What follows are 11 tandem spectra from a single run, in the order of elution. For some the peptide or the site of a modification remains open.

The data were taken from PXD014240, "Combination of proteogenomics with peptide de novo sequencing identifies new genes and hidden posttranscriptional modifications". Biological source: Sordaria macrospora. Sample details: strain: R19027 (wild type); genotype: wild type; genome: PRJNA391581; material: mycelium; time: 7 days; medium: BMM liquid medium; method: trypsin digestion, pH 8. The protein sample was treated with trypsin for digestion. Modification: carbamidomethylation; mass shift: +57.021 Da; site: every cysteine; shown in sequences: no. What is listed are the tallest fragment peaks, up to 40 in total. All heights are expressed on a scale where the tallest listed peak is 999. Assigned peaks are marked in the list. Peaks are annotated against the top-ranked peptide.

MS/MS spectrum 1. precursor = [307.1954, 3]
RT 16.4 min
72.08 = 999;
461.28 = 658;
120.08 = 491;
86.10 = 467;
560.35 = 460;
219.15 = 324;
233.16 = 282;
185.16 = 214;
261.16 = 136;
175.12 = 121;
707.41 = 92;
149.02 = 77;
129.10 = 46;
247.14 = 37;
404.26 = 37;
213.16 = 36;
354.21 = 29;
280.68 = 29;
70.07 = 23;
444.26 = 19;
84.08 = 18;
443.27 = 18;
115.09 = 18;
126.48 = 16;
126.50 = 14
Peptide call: not identified

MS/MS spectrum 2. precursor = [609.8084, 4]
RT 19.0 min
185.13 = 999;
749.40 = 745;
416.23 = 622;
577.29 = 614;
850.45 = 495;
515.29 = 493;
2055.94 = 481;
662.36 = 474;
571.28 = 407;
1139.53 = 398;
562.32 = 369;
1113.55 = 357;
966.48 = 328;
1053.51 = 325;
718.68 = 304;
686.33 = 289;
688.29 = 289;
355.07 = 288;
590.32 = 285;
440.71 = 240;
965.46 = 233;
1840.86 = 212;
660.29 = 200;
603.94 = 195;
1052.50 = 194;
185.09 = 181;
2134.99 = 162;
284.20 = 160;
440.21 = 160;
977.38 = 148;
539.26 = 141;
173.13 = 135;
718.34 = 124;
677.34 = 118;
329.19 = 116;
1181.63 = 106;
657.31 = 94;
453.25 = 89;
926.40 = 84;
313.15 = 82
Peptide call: no confident match

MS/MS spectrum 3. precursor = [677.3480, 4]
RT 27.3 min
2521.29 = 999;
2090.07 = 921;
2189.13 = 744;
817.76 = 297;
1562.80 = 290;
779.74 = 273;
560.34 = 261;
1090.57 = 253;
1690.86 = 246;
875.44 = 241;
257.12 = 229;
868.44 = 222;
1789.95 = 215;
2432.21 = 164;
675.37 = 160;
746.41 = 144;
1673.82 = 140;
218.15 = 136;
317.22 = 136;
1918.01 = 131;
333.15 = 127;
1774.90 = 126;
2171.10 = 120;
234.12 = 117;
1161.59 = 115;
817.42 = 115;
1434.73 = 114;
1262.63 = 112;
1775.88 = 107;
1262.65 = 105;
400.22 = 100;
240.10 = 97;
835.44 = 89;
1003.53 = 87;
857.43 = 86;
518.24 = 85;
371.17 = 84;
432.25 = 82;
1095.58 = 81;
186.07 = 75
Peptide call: no confident match

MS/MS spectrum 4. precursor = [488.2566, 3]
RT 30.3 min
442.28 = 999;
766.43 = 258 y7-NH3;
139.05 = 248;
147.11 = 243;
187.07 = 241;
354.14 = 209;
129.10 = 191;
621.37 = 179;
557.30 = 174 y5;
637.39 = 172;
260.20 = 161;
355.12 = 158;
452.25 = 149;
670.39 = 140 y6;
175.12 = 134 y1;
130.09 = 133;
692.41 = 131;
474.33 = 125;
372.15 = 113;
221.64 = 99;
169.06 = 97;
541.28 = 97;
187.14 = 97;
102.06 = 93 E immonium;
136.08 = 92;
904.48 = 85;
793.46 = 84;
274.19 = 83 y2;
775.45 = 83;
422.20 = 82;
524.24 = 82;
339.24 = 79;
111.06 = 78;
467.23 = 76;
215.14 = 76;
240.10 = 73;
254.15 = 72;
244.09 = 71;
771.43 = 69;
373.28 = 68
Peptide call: CMFQLLIPEGVR
Probability: 45%
Other candidates: TWVYPM[+15.9949]NLGPIR [10%]
Another sequence also explains some of the peaks.
Another precursor seems to contribute: KPLPANATLDPAVR/3 at m/z 488.28, with 339.24 [b3] | 442.28 [y4] | 621.37 [b6] | 692.41 [b7] | 771.43 [y7] | 793.46 [b8]

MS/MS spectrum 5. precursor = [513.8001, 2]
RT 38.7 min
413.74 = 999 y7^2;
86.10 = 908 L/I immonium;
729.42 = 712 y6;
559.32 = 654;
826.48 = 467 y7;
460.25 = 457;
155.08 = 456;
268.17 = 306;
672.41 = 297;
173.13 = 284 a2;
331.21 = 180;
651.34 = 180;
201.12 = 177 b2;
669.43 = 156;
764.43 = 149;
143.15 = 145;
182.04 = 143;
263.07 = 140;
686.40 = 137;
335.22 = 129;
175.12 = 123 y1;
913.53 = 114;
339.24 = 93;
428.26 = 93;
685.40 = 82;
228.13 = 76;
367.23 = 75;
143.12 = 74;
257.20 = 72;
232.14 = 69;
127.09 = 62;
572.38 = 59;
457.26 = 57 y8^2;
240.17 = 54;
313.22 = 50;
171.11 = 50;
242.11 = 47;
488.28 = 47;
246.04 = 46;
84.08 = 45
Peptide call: LSPLAQELR
Probability: 60%

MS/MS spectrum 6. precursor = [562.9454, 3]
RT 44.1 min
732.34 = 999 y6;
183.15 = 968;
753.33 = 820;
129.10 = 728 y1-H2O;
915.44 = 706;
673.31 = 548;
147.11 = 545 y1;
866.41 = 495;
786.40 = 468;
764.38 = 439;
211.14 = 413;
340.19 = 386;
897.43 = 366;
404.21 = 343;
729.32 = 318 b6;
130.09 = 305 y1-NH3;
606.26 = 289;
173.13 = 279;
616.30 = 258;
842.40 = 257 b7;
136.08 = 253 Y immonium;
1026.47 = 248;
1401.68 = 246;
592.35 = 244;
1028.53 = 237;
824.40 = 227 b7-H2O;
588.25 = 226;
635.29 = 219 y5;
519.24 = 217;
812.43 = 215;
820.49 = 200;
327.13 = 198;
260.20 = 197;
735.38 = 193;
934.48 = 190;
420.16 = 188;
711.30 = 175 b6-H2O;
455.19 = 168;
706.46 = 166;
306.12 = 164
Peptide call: EEYHGLILPTEEEK
Probability: 90%
Chemical formula: C75H115N17O27; Theoretical neutral mass: 1685.8148 Da; Mass error: -0.3 ppm; Order not shown by the fragments: E1-L6, T10-E13

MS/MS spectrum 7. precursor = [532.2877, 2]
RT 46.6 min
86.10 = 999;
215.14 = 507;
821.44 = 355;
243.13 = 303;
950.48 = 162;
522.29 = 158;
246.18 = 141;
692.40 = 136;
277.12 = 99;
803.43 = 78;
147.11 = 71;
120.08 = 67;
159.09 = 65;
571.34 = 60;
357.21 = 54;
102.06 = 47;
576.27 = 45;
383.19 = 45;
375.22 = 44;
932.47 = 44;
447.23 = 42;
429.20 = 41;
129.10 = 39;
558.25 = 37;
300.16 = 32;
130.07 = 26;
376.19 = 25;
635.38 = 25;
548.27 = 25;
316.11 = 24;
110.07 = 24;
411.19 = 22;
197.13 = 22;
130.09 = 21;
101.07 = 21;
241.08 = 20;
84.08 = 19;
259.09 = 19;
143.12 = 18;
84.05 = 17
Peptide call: no confident match

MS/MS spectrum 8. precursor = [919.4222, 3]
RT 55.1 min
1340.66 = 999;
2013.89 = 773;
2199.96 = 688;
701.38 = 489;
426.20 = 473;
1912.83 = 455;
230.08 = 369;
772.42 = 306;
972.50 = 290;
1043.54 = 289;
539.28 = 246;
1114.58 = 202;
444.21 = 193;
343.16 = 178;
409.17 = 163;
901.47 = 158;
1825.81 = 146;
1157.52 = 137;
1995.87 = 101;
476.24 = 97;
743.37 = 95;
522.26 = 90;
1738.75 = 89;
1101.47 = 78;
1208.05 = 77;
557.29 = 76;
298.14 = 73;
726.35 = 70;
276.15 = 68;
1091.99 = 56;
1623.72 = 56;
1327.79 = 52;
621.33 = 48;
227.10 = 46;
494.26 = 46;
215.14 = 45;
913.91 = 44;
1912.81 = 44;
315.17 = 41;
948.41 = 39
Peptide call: none found

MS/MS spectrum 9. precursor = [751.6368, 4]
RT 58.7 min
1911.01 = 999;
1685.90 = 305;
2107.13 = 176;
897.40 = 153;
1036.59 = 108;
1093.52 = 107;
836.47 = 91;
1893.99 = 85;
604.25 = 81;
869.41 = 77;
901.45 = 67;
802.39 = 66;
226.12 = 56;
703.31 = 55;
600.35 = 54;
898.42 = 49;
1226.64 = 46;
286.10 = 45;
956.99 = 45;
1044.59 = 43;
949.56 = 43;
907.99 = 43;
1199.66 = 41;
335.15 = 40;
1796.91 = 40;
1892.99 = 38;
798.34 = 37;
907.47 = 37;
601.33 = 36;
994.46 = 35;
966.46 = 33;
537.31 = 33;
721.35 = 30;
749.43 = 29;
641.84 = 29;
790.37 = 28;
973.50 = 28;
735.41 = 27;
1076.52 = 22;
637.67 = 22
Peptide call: not identified
Seems to contain ions of: YLGPAVVVVGPDCR/2 at m/z 751.40, with 335.15 [y2] | 601.33 [b6] | 604.25 [y5] | 703.31 [y6] | 802.39 [y7] | 901.45 [y8]

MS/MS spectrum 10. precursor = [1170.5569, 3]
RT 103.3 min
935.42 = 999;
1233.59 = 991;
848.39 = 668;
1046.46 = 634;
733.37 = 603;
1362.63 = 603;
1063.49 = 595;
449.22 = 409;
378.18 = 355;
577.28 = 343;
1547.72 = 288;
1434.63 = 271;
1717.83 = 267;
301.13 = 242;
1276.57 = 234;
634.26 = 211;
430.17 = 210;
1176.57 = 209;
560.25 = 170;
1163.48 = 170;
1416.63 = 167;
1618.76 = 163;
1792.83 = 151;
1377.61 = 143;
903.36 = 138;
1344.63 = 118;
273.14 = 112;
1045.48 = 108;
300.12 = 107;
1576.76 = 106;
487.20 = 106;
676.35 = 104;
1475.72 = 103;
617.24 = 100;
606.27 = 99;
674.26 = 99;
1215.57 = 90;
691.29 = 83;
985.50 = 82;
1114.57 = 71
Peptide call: no peptide assigned

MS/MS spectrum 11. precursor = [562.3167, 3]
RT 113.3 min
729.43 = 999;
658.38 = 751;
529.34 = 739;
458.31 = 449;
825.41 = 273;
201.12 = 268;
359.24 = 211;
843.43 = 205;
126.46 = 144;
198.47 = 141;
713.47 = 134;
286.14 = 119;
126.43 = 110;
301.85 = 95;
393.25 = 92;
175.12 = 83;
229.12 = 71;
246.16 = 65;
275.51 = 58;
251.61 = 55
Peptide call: unassigned